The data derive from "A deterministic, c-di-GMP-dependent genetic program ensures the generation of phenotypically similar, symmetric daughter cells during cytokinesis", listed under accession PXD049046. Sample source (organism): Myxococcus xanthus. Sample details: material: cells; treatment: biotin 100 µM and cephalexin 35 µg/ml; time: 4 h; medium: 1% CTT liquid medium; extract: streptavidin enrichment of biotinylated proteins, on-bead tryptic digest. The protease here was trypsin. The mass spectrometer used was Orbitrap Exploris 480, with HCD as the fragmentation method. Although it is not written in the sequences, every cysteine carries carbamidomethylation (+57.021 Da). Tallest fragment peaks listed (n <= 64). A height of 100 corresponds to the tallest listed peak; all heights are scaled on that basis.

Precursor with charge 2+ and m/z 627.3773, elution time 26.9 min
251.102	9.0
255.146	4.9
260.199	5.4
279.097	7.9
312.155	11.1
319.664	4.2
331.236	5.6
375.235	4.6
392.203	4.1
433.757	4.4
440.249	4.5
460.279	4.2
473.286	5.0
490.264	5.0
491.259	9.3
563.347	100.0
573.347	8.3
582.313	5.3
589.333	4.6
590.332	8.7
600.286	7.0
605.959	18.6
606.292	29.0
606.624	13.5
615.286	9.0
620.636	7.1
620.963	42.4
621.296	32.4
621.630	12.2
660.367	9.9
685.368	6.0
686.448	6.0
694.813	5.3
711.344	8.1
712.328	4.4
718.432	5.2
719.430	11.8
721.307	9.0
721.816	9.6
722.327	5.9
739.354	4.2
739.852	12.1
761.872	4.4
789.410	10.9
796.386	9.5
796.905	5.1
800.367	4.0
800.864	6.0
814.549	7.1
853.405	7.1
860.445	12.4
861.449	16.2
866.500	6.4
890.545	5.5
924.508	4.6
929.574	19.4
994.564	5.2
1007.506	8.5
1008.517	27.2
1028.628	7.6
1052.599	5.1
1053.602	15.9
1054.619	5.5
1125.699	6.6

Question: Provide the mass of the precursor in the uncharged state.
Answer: 1252.740 Da, i.e. (m/z − 1.00728) × 2.

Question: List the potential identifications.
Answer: GAPVDKIIEAIK [99%]

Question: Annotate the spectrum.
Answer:
ion	m/z
y2	260.199
y3	331.236
y4	460.279
y6	686.448
y7	814.549
y8	929.574
y10	1125.699
y10++	563.347
b10	994.564
int PVD	312.155

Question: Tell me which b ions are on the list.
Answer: b10.

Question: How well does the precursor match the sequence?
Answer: theoretical_mz=627.3768; error=+0.8 ppm.

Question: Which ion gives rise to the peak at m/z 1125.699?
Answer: The annotation at m/z 1125.699 is y10, which stands for the last 10 residues (PVDKIIEAIK), charge 1+.

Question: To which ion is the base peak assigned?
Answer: Ion y10++ is the peak at m/z 563.347: the last 10 residues (PVDKIIEAIK), charge 2+.